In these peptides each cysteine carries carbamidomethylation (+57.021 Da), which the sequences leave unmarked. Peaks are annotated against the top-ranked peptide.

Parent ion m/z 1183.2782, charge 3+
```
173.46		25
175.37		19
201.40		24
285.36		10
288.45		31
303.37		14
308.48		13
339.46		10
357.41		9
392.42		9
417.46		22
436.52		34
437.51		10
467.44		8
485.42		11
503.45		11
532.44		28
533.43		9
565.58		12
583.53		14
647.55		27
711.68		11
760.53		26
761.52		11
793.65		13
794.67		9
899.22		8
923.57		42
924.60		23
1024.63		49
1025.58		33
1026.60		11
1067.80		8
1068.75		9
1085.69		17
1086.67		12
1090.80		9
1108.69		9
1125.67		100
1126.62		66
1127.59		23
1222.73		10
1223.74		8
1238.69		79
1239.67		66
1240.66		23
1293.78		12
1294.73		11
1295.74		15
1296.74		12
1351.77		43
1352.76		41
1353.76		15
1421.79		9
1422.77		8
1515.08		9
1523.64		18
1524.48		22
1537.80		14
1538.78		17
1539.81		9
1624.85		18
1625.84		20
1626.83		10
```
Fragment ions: 175.37 [y1 +R] | 417.46 [y3 +EL] | 532.44 [y4 +D] | 647.55 [y5 +D] | 760.53 [y6 +L] | 923.57 [y7 +Y] | 1024.63 [y8 +T] | 1125.67 [y9 +T] | 1238.69 [y10 +L] | 1351.77 [y11 +L] | 1537.80 [y12 +W] | 1624.85 [y13 +S] | 1523.64 [y26++] | 201.40 [b2 +SI] | 503.45 [b5 +SSQ] | 1085.69 [b10] | 1295.74 [b12 +PI] | 1108.69 [y9-NH3] | 357.41 [b4-H2O] | 485.42 [b5-H2O] | 793.65 [b8-NH3] | 1067.80 [b10-H2O] | 1068.75 [b10-NH3] | 288.45 [y2 or b3] | 533.43 [y4 isotope] | 761.52 [y6 isotope] | 794.67 [b8-NH3 isotope] | 924.60 [y7 isotope] | 1025.58 [y8 isotope] | 1086.67 [b10 isotope] | 1126.62 [y9 isotope] | 1239.67 [y10 isotope] | 1296.74 [b12 isotope] | 1352.76 [y11 isotope] | 1625.84 [y13 isotope]
Peptide candidates: {"SISSQPPIKFPISNNNAQSWLLTTYLDDELR": "99%"}
Mods: none
Matched intensity: 71%
Bonds covered: 16 of 30
Order taken from the database: S1-I2, S3-Q5, P6-F10, P11-I12, S13-Q18, E29-L30

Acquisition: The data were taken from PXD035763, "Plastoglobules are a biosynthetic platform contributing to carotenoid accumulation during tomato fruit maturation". Sampled organism(s): Solanum lycopersicum. Digestion: trypsin. Mass spectrometer: Orbitrap Exploris 480. MS2 resolution: low (0.5 m/z tolerance).